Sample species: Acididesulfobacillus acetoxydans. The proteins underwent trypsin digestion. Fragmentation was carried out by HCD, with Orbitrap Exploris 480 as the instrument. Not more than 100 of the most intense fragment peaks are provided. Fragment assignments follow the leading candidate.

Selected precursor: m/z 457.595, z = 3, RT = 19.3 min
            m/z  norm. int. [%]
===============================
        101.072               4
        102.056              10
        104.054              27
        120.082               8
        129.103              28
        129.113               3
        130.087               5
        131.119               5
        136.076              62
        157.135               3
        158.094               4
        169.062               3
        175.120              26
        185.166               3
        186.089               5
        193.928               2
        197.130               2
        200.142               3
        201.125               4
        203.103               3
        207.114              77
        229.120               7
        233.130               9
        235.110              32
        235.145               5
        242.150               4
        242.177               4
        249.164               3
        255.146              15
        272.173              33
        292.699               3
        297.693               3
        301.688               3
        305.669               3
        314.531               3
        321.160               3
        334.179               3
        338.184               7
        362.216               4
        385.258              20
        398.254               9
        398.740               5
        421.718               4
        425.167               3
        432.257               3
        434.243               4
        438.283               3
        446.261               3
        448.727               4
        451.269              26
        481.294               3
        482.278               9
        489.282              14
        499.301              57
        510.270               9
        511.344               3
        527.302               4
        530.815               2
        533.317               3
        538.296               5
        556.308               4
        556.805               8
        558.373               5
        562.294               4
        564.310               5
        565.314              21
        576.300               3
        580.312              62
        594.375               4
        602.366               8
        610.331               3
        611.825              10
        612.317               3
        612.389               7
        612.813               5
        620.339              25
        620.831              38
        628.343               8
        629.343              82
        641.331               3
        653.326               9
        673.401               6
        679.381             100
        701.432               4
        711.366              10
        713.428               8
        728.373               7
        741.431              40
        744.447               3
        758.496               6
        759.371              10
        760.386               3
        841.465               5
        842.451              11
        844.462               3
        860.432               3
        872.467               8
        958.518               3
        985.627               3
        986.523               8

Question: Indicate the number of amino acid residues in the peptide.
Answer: Length: 11 residues.

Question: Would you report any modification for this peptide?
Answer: Nope.

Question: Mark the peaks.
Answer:
101.072 → imm(Q)
102.056 → imm(E)
104.054 → imm(M)
129.113 → imm(R)
158.094 → y1-NH3
175.120 → y1
242.150 → b2
255.146 → y2-NH3
272.173 → y2
297.693 → b5-H2O(2+)
362.216 → b6-H2O(2+)
385.258 → y3
398.254 → b3
421.718 → y7-H2O(2+)
481.294 → y4-H2O
482.278 → y4-NH3
499.301 → y4
511.344 → b4
556.308 → y9-H2O(2+)
556.805 → y9-NH3(2+)
565.314 → y9(2+)
594.375 → b5-H2O
612.389 → b5
620.339 → y10-H2O(2+)
620.831 → y10-NH3(2+)
629.343 → y10(2+)
741.431 → b6
860.432 → y7
872.467 → b7
958.518 → a8
986.523 → b8

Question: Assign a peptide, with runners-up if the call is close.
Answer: IQRLTEMNLPR
Estimated probability: 99%
Probable second peptide in the scan: AYVELYR (2+), giving b2 235.110, b3 334.179, y2 338.184, y3 451.269, y4 580.312, y5 679.381, y6 842.451